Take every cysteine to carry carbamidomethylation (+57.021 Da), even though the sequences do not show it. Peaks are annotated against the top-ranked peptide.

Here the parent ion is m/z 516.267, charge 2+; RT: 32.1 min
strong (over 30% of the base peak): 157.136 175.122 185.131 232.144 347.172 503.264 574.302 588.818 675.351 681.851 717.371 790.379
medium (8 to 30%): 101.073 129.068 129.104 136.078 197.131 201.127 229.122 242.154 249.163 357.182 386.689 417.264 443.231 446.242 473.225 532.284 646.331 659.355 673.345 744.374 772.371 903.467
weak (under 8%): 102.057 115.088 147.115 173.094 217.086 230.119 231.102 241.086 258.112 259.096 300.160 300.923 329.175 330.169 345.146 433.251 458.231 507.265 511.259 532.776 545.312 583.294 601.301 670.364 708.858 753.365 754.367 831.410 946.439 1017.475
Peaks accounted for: {"y1 +R": 175.122, "y2 +G": 232.144, "y3 +D": 347.172, "y4 +V": 446.242, "y5 +G": 503.264, "y6 +A": 574.302, "y7 +T": 675.351, "y8 +D": 790.379, "y9 +L": 903.467, "b2 +GA": 129.068, "b3 +L": 242.154, "b4 +D": 357.182, "b5 +T": 458.231, "y7-H2O²⁺": 329.175, "y8-H2O": 772.371, "y8-H2O²⁺": 386.689, "y9-H2O²⁺": 443.231, "b6-H2O": 511.259, "a2": 101.073, "p-H2O²⁺": 507.265, "internal-AL-CO": 157.136, "internal-TA": 173.094, "internal-AL": 185.131, "internal-LD-CO": 201.127, "internal-DT": 217.086, "internal-LD": 229.122, "internal-ALD": 300.160, "internal-LDT": 330.169, "internal-DTAG": 345.146}
Potential peptides:
1. GALDTAGVDGR 99%
Modified residues: none
Intensity explained: 56%
Cleavages seen: 9 of 10
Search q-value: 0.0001
Measured neutral mass: 1030.519 Da

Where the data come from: The sample: material: bacterial cells; medium: meat simulation medium; time: exponential growth phase. For digestion, trypsin was used. Data were collected with HCD fragmentation on Q Exactive HF-X.